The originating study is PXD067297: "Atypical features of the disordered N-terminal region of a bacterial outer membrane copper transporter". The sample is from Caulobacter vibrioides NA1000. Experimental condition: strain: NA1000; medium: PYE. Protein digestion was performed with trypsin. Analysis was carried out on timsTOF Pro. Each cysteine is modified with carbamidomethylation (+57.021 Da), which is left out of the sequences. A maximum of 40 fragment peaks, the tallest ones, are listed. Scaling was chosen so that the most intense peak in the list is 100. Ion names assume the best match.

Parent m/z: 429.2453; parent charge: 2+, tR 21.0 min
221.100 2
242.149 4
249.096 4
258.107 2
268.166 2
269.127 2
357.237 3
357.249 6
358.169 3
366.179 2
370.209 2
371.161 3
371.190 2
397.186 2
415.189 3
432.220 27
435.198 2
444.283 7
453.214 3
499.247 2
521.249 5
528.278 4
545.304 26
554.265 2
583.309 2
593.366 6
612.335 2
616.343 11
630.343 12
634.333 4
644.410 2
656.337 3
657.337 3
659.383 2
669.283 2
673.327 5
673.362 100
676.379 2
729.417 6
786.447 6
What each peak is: 432.220 y4, 545.304 y5 +L, 616.343 y6 +A, 673.362 y7 +G, 786.447 y8 +L, 242.149 b3 +ALG, 358.169 y3-NH3, 415.189 y4-NH3, 528.278 y5-NH3, 656.337 y7-NH3, 258.107 internal-GAE, 371.190 internal-LGAE
Best candidate: ALGALGAER (confident)
Elemental formula: C36H64N12O12 | Error: -0.7 ppm | Backbone bonds with an ion: 5 of 8 | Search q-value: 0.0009 | Taxon: Caulobacter vibrioides | Measured neutral mass: 856.476 Da | Residues the ladder does not order: G6-R9